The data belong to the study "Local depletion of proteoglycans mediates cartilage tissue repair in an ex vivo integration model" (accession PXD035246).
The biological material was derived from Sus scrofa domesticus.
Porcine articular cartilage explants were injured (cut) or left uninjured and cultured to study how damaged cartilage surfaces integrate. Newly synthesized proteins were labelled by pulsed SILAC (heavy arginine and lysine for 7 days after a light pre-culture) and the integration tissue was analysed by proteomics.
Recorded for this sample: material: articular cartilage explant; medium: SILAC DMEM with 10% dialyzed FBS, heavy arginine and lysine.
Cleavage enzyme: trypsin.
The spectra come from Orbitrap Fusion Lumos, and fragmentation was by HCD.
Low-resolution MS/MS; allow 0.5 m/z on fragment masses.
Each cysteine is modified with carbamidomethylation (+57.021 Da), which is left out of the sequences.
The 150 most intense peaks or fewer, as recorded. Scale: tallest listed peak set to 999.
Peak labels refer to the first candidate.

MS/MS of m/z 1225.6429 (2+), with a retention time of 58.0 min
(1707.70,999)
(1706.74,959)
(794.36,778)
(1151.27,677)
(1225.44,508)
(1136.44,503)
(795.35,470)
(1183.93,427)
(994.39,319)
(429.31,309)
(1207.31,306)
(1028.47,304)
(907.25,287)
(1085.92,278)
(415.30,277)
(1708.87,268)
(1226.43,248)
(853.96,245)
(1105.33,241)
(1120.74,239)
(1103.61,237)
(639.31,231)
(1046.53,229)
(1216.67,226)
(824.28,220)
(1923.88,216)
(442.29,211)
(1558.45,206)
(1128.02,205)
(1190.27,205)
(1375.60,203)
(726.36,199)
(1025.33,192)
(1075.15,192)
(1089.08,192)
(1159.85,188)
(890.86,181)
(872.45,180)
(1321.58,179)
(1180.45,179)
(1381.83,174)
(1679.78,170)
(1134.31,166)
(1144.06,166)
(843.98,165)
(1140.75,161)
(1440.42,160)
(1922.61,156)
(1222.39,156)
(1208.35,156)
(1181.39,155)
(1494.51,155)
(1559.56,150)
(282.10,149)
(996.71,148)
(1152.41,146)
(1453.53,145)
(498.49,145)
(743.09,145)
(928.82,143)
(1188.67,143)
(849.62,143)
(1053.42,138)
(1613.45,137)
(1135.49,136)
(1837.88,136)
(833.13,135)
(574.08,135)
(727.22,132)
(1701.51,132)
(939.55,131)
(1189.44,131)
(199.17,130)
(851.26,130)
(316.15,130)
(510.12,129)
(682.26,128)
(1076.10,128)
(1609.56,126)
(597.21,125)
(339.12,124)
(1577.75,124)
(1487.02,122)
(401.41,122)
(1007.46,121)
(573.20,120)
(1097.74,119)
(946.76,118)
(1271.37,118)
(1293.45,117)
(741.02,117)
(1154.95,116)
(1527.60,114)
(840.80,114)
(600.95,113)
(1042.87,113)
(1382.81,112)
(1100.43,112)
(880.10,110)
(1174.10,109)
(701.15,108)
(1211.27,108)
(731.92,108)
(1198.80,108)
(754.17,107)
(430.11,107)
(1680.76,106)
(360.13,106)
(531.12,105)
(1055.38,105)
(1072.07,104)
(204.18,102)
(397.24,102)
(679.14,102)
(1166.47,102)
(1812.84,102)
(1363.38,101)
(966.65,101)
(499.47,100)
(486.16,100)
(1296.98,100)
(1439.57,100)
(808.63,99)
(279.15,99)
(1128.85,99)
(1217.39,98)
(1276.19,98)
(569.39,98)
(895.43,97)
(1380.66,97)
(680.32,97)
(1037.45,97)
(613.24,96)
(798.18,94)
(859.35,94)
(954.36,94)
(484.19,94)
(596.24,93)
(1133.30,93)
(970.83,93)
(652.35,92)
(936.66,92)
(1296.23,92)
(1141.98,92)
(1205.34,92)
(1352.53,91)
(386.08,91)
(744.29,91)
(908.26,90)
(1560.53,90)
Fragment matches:
ion	m/z
y7	794.36
y8 +I	907.25
y9 +S	994.39
y11 +SV	1180.45
y13 +SL	1380.66
y16 +PDN	1706.74
y16++	853.96
b7	744.29
b3-H2O	282.10
b5-H2O	510.12
b6-H2O	597.21
b10-NH3	1053.42
b14-NH3	1439.57
precursor-H2O++	1216.67
y7 isotope	795.35
y8 isotope	908.26
y11 isotope	1181.39
y16 isotope	1707.70
Match: ISVEVSEPDNSLSVSIPQPSPLR
ID confidence: near certain, 99%
Modifications: none; Monoisotopic mass: 2449.2700 Da; Precursor error: +0.5 ppm; Explained intensity: 22%; Cleavages seen: 6 of 22; Measured neutral mass: 2449.271 Da; Cleavage: one end was not made by the enzyme; Residues whose order the peaks leave open: I1-E7, P8-N10, S11-L12, S13-V14, P17-R23